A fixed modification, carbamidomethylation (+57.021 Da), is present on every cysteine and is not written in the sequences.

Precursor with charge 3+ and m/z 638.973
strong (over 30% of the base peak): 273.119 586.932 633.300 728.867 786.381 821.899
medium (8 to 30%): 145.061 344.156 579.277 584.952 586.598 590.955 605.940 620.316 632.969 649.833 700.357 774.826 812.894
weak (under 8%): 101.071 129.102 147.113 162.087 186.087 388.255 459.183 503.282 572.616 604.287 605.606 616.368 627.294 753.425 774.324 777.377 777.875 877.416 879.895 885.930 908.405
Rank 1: SGQADGTSEESLHLDIQK (prob. 0.99)
PTMs: none
Molecular formula: C78H127N23O33
Observed mass: 1913.897 Da
Matched peaks:
- y15++, 821.899
- y14++, 786.381
- y13++, 728.867
- b3, 273.119
- prec-NH3+++, 633.300
- y11++, 649.833
- prec-H2O+++, 632.969
- b4, 344.156
- b2, 145.061
- y16+++, 590.955
- y12++, 700.357
- y15-H2O++, 812.894
- b5, 459.183
- y16-NH3++, 877.416
- int. GQ, 186.087
- y14-NH3++, 777.875
- y1, 147.113
- y6, 753.425
- y16++, 885.930
- y14-H2O++, 777.377
- Q immonium, 101.071
- y3, 388.255
- y4, 503.282
- y5, 616.368
- y1-H2O, 129.102

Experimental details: MS/MS fragmentation: HCD. Sample: chemically synthesised peptides.